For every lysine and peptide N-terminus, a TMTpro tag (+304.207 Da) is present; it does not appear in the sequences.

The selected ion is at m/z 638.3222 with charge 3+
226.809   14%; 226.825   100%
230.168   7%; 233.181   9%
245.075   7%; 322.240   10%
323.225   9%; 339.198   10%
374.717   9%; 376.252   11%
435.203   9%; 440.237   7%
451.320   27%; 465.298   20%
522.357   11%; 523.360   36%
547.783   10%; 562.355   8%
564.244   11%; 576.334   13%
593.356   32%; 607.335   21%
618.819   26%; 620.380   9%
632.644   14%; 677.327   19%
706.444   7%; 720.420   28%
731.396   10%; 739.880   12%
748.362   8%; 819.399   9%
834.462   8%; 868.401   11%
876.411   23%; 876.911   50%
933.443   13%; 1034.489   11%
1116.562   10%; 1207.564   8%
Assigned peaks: y3+ +MER at 435.203; y4+ +E at 564.244; y5+ +L at 677.327; y6+ +A at 748.362; y7+ +A at 819.399; y8+ +N at 933.443; y9+ +T at 1034.489; b3++ +RSE at 339.198; b4++ +A at 374.717; b5++ +M at 440.237; b7++ +TN at 547.783; b9++ +AA at 618.819; b11++ +LE at 739.880; b4-NH3+ at 731.396; p-NH3+++ at 632.644
Peptide: RSEAMTNAALEMER (0.99)
PTMs: only the fixed ones | Calculated monoisotopic mass: 1911.9467 Da | Share of listed intensity explained: 26% | Bond coverage: 9 of 13 | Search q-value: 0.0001 | Measured neutral mass: 1911.945 Da | Residues whose order the peaks leave open: R1-E3, M12-R14

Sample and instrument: Proteins were proteolysed with trypsin. Mass spectrometer used: Orbitrap Fusion Lumos.